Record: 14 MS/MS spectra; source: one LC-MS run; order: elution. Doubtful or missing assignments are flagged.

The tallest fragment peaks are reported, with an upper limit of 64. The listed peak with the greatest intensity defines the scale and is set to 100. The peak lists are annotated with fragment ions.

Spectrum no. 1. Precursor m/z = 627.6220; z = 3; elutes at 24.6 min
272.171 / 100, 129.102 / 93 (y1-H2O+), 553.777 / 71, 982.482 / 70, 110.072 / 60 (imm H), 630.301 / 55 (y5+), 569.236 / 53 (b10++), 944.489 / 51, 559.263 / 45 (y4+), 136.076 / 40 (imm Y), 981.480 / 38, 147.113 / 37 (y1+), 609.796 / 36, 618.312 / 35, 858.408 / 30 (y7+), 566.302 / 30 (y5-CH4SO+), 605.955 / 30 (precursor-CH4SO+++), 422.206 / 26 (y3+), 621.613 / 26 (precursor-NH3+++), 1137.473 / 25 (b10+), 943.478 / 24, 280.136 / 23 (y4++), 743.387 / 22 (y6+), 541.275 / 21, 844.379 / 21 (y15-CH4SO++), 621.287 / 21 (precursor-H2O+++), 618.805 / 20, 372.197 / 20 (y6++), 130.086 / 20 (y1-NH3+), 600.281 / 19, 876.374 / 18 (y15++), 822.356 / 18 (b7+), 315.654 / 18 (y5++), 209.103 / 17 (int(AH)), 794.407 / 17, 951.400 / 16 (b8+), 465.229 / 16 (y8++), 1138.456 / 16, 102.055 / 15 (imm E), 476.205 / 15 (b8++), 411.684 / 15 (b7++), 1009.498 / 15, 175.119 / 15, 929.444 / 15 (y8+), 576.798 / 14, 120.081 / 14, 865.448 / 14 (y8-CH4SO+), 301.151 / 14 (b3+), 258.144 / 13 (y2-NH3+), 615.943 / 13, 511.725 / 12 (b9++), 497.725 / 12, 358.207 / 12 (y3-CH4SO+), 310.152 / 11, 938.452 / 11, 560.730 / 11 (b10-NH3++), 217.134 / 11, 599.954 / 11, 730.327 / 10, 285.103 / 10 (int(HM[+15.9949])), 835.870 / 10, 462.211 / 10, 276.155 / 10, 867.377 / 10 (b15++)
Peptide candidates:
1. KGDKDYDEADLAHM[+15.9949]QK isolated at M+1 (very strong)
Monoisotopic mass: 1878.8418 Da

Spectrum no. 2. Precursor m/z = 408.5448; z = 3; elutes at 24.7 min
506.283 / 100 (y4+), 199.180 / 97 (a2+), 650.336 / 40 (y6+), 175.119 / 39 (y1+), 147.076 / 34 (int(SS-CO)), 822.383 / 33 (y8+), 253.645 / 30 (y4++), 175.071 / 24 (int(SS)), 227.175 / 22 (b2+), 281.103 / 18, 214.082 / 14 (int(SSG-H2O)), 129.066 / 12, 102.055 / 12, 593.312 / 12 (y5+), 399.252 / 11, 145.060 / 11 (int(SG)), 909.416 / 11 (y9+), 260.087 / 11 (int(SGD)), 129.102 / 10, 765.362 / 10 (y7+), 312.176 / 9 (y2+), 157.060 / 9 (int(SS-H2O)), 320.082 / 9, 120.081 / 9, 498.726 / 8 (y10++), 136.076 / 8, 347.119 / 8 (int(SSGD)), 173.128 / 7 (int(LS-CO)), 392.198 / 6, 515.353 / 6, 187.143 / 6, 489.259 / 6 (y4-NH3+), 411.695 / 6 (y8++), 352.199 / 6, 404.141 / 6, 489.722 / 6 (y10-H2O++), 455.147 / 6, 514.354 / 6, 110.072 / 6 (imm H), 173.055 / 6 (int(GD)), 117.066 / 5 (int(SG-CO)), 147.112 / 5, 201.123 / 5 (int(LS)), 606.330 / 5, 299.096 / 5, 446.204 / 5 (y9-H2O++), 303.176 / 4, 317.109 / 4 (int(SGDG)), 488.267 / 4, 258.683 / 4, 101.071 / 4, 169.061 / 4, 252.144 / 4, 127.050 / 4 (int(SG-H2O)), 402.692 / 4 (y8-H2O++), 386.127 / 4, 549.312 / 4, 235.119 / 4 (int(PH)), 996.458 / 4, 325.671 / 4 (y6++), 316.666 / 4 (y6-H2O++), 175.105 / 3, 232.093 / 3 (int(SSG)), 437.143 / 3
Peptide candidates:
1. LLSSGDGSPPHR isolated at M+1 (very strong)
Monoisotopic mass: 1221.6102 Da

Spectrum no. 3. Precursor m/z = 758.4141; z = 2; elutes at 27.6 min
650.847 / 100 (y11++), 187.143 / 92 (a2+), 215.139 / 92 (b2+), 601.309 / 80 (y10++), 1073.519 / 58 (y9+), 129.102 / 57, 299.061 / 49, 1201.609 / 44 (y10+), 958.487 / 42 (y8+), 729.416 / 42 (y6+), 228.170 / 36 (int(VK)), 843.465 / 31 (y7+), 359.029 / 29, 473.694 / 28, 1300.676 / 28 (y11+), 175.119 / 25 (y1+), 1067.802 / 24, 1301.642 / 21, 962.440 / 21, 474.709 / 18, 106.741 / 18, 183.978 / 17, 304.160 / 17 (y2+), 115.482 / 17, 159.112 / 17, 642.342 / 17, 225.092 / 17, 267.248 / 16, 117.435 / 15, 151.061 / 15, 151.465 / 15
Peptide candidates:
1. TIVKDDNPSKIER isolated at M+1 (very strong)
Monoisotopic mass: 1513.8100 Da

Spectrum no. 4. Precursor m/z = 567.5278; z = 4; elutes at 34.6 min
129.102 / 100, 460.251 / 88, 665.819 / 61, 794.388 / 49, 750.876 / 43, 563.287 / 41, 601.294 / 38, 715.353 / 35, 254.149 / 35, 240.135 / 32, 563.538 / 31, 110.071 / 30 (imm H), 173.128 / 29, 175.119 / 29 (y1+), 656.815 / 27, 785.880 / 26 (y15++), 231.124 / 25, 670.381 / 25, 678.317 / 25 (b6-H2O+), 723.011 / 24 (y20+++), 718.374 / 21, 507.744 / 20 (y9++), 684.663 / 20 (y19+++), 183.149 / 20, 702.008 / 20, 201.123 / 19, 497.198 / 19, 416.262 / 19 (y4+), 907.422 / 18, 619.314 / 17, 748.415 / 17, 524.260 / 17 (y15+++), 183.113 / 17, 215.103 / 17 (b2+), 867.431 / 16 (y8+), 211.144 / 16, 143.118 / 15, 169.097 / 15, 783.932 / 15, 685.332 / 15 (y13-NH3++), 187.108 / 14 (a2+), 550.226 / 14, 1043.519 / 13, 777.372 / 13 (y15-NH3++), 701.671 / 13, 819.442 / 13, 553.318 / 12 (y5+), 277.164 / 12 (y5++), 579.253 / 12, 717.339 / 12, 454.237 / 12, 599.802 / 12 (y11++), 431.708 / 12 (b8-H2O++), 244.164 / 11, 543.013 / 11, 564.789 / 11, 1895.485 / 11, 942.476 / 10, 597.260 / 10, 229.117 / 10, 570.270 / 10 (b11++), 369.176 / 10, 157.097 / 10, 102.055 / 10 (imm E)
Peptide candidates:
1. VDSEKHPSSTAIM[+15.9949]ENAHGLAR isolated at M+1 (very strong)
Monoisotopic mass: 2265.0808 Da

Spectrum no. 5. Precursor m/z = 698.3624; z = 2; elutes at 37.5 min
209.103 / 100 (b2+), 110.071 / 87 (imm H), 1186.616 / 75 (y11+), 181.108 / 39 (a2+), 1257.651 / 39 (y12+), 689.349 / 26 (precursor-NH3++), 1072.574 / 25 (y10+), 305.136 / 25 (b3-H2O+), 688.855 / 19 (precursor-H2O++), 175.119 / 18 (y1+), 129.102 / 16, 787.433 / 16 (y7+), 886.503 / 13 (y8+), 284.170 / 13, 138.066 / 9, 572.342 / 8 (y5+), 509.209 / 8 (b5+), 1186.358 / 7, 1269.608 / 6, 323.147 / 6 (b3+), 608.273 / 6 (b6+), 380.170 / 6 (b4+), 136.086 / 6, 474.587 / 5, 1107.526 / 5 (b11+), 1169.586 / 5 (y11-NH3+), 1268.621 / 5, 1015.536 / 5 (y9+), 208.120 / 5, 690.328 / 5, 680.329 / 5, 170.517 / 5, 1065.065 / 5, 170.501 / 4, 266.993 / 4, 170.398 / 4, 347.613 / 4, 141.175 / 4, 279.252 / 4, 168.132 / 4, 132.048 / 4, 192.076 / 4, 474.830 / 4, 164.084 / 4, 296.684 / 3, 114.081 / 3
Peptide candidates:
1. HANGEVNTGINIR isolated at M+1 (very strong)
Monoisotopic mass: 1393.7062 Da

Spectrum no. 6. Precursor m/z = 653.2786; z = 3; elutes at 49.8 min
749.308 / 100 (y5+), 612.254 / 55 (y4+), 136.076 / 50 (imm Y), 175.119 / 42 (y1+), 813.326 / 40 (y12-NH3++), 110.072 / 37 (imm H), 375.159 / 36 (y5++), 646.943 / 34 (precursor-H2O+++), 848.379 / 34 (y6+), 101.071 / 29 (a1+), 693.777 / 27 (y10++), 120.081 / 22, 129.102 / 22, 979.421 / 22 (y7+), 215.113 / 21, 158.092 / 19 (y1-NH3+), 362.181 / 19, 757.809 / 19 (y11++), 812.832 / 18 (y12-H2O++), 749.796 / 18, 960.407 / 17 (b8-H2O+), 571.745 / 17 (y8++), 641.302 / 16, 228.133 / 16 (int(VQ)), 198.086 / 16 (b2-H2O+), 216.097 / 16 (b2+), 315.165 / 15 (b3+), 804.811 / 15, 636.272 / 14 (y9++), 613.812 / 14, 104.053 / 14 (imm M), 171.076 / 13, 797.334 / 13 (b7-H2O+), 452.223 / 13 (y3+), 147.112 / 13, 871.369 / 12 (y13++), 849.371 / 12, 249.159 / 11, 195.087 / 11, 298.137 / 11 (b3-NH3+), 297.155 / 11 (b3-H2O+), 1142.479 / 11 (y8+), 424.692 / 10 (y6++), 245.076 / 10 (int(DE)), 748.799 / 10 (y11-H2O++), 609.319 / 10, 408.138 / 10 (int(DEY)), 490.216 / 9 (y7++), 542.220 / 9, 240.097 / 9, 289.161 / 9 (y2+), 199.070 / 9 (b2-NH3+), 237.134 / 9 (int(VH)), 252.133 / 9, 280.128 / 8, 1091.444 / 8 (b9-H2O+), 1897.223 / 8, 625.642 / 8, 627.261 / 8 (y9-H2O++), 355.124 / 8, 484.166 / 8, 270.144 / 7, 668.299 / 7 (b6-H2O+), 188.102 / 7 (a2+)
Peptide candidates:
1. QSVQQDEYMVHC[+57.0215]YNR isolated at M+1 (strong)
Monoisotopic mass: 1955.8254 Da

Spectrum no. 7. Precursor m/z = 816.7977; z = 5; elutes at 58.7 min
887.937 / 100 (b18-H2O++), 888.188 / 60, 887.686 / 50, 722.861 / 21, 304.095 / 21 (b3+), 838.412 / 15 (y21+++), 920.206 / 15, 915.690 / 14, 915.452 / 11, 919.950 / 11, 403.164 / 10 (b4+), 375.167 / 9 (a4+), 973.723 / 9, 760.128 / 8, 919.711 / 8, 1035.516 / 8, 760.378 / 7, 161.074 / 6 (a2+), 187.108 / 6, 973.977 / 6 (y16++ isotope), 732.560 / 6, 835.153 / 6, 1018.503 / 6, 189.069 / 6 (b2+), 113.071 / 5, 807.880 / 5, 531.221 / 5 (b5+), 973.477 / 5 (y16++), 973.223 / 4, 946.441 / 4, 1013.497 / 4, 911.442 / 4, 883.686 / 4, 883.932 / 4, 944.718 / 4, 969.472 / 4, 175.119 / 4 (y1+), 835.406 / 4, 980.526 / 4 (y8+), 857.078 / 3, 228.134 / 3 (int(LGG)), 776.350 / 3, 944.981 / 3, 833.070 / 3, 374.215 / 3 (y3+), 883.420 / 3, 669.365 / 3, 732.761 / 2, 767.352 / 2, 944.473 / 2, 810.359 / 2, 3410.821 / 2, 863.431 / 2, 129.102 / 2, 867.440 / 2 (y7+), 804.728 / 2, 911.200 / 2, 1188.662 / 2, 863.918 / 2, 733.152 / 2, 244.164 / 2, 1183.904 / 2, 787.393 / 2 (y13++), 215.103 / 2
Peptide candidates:
1. GMDVQPLGGADVRPGDARPENKEDEQQHALQLHDAQR isolated at M+2 (strong)
Monoisotopic mass: 4076.9471 Da

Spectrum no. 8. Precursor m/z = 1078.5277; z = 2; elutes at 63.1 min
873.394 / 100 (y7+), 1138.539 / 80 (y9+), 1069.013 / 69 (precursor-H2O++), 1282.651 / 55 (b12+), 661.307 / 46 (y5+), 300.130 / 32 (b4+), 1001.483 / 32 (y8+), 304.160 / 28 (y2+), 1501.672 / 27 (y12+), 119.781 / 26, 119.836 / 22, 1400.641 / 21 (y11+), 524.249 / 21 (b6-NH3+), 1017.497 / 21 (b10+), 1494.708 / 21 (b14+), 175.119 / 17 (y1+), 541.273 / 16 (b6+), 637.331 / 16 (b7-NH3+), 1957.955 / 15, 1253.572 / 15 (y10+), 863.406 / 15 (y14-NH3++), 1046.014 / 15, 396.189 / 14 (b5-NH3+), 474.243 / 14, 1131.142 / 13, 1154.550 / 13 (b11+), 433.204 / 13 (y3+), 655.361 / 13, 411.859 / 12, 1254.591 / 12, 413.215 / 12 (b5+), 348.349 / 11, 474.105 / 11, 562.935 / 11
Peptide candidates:
1. GGNAIQLTFDHKPDVEEER isolated at M+1 (very strong)
Monoisotopic mass: 2154.0342 Da

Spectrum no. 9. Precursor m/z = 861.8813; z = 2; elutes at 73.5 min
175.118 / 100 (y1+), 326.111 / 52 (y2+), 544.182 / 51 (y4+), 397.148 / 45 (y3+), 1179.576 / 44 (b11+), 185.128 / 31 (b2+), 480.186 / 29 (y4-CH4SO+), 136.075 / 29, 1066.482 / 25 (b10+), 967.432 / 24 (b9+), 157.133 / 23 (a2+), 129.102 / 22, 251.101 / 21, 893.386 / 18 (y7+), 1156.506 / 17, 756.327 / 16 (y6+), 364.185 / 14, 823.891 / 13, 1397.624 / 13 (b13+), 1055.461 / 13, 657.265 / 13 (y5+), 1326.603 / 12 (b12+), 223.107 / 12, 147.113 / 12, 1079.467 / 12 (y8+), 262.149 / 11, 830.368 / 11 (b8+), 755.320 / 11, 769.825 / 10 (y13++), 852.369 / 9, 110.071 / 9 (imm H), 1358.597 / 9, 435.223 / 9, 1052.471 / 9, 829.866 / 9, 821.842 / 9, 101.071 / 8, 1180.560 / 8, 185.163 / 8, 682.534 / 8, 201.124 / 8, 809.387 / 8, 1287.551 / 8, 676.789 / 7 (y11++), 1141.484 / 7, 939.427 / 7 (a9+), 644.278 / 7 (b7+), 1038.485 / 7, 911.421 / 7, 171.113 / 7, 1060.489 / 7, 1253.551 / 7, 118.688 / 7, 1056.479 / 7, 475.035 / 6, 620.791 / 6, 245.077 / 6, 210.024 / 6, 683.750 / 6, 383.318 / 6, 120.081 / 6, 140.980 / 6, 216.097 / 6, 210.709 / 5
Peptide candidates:
1. ALADSGEWHVIM[+15.9949]AC[+47.9847]R (strong)
Monoisotopic mass: 1721.7501 Da

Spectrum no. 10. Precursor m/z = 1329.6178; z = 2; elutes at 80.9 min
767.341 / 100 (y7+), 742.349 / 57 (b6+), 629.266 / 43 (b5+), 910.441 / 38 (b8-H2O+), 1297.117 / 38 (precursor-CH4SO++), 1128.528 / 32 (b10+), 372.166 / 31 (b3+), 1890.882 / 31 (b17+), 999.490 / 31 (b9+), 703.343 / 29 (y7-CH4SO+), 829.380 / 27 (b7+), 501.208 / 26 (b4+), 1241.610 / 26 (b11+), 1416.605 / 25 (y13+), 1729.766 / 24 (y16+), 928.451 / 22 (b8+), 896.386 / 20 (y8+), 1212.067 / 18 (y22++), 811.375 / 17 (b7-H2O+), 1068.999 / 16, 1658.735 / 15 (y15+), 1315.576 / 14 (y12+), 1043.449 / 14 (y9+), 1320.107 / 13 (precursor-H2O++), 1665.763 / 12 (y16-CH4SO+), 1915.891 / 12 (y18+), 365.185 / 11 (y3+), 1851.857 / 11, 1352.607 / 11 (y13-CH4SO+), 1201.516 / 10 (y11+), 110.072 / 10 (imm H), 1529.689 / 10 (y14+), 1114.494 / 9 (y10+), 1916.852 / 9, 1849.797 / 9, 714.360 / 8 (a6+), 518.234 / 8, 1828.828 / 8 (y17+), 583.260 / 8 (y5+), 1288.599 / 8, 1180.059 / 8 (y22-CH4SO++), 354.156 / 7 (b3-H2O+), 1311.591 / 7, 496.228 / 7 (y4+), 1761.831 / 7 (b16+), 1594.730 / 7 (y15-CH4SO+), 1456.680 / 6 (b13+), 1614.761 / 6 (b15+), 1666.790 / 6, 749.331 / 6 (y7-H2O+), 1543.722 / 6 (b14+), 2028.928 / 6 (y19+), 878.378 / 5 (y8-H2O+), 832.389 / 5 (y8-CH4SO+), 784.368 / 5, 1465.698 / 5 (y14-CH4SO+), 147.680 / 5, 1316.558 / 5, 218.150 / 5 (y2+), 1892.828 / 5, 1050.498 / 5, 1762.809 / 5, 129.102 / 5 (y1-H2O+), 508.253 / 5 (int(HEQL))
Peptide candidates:
1. AYHEQLSVAEITNSAFEPSSMM[+15.9949]AK isolated at M+1 (strong)
Monoisotopic mass: 2656.2149 Da

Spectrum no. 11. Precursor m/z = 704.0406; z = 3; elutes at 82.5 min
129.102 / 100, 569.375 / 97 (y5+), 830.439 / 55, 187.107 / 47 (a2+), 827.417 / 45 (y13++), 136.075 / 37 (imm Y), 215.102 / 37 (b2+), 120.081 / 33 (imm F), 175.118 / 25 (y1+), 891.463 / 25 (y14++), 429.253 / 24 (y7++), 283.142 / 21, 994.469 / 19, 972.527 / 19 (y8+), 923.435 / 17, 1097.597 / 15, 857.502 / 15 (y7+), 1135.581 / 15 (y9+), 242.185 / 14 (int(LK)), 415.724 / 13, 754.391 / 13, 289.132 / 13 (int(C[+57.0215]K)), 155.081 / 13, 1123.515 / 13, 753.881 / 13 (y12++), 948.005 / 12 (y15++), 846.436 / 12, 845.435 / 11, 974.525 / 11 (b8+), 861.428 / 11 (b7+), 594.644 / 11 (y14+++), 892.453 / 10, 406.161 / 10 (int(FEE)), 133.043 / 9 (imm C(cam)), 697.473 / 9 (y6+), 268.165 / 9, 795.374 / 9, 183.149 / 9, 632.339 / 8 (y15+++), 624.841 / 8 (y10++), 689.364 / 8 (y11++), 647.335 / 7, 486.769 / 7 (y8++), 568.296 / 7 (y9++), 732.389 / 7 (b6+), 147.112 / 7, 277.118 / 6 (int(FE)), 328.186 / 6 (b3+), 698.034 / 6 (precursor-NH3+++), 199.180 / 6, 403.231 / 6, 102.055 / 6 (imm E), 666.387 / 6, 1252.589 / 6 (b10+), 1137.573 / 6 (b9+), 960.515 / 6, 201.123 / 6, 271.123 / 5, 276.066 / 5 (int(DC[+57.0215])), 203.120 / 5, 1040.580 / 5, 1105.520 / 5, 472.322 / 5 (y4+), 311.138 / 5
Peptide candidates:
1. DVLKFEELYDC[+57.0215]KPAIIR isolated at M+1 (very strong)
Monoisotopic mass: 2108.0976 Da

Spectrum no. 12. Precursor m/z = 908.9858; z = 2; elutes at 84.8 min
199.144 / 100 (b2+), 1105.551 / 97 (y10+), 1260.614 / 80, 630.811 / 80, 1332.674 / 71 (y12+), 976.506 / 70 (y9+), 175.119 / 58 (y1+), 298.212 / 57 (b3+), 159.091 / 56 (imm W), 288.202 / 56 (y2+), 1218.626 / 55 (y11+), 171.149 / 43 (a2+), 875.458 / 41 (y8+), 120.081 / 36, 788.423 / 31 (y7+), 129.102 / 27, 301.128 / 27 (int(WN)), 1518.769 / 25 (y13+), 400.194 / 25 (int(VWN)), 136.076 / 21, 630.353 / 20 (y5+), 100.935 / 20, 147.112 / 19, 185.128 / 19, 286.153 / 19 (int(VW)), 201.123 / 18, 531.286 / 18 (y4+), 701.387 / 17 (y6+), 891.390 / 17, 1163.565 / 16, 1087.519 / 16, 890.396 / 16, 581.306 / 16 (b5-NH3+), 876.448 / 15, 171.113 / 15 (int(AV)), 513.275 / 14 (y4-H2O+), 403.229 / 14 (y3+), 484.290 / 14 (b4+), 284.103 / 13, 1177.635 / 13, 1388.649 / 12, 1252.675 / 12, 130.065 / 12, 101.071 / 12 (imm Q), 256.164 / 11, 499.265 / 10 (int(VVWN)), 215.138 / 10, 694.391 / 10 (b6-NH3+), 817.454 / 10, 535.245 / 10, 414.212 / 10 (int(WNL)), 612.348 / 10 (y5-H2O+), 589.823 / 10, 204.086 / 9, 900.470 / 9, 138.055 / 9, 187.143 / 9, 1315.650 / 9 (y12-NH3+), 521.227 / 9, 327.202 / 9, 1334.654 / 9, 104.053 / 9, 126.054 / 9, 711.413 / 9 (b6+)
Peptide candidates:
1. VVVWNLETSSAVQDLR isolated at M+1 (very strong)
Monoisotopic mass: 1814.9527 Da

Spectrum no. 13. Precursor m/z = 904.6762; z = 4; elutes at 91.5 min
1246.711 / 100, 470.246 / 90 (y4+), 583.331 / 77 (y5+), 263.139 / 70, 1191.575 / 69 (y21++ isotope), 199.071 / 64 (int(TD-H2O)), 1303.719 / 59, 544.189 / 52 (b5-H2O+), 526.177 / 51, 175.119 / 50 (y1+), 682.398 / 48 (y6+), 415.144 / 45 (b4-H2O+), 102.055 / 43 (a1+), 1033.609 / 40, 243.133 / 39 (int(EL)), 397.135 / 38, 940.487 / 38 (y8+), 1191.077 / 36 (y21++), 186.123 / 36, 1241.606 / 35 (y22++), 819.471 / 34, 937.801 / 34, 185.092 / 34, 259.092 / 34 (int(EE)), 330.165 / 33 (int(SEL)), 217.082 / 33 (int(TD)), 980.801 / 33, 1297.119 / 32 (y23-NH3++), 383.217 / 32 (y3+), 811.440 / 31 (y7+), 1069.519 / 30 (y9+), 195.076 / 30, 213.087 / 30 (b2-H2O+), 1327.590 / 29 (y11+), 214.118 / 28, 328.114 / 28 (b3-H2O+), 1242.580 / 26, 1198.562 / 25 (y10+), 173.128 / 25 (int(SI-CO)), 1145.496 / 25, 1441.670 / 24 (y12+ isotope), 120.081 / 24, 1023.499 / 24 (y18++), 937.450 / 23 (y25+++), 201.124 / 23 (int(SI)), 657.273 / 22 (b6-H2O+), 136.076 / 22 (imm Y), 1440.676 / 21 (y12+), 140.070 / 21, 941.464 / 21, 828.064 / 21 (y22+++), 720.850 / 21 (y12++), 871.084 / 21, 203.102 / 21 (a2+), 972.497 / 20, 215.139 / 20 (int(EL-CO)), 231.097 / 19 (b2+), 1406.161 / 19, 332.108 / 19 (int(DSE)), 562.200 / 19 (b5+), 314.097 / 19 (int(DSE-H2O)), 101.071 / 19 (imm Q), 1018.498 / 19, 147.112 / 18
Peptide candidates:
1. ETDSELESIQTGYDGHINAILEEEEEVISAHR isolated at M+2 (very strong)
Monoisotopic mass: 3612.6704 Da

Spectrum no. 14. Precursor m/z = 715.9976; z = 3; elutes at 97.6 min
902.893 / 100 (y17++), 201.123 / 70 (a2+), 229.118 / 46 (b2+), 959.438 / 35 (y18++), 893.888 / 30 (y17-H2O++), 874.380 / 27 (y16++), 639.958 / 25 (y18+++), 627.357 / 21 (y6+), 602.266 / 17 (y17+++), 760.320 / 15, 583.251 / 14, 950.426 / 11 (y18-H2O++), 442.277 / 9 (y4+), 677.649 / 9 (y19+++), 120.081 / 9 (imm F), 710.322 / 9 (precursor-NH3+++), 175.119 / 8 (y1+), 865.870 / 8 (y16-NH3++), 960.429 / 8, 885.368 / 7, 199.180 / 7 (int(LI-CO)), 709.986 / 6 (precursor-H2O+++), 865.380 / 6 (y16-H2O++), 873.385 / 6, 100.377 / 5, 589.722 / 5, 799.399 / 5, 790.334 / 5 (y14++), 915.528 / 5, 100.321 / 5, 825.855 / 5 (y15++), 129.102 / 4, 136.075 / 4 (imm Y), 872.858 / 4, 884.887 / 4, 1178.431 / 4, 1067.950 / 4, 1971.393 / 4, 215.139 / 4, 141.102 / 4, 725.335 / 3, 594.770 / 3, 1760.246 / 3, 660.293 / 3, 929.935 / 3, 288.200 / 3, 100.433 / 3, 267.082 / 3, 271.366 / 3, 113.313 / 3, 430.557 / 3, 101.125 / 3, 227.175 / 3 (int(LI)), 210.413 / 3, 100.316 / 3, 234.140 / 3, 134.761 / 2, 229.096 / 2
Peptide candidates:
1. DLIGPAMYFGLMGDGQPIGR plus a calcium ion in place of two protons (+37.947 Da), site not determined (weak)

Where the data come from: The sample originates from Marchantia polymorpha. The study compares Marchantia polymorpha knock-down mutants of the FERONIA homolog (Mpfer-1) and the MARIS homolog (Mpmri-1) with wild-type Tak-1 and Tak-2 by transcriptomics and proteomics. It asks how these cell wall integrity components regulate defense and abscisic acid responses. Conditions of this sample: run type: fraction series; material: thallus with rhizoids; pooled conditions: Tak-1, Tak-2, Mpfer-1, Mpmri-1; extract: strong cation exchange fractionation; fraction: SCX fraction 8. Peptides were produced with trypsin as the protease. Measured on Q Exactive Plus (HCD).